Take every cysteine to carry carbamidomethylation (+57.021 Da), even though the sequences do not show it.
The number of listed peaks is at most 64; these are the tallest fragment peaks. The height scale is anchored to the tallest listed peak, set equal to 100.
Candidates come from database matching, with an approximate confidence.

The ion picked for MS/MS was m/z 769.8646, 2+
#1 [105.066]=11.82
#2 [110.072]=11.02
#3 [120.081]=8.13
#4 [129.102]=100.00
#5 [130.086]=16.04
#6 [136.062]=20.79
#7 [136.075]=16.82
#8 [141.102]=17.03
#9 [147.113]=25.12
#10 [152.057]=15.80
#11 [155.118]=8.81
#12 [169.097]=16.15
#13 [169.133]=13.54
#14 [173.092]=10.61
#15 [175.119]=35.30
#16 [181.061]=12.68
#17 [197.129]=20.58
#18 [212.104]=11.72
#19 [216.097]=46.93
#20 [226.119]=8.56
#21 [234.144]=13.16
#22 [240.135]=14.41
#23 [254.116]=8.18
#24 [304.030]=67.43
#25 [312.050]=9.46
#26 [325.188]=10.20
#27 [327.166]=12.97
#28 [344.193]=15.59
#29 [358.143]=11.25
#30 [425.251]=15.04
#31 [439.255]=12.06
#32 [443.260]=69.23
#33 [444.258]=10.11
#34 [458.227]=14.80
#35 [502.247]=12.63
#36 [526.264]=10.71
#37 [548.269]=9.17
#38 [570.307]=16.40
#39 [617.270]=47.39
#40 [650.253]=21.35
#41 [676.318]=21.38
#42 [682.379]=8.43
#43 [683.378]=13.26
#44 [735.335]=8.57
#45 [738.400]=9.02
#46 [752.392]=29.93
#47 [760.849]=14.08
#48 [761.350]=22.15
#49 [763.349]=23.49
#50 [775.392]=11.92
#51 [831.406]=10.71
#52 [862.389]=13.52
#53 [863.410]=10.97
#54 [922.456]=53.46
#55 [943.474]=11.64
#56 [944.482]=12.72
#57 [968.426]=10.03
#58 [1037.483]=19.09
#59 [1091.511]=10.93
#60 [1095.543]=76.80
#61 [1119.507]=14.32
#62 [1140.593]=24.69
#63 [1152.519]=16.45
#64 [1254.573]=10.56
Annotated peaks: Imm-F (120.081) | y1 (175.119) | b4 (502.247) | y5 (548.269) | b5 (617.270) | y7 (676.318) | prec-H2O++ (760.849) | prec-NH3++ (761.350) | y8 (775.392) | b7 (863.410) | y9 (922.456) | y10 (1037.483) | b11 (1119.507) | y11 (1152.519)
Likeliest peptide: VMRDDFVGAAGMNR
Certainty: very high, 99%
Molecular formula: C63H103N21O20S2
Calculated mass: 1537.7130 Da
Precursor error: +1.1 ppm
Source protein: Fumarate reductase iron-sulfur subunit (frdB, A0AAI8MPD6)
Position in protein: 171-184

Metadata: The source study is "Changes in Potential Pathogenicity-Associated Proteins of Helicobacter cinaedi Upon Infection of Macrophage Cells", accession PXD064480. The biological material was derived from Helicobacter cinaedi CCUG 18818 = ATCC BAA-847. The sample: strain: ATCC BAA-847. Digestion protease: trypsin. These spectra were measured on Q Exactive HF.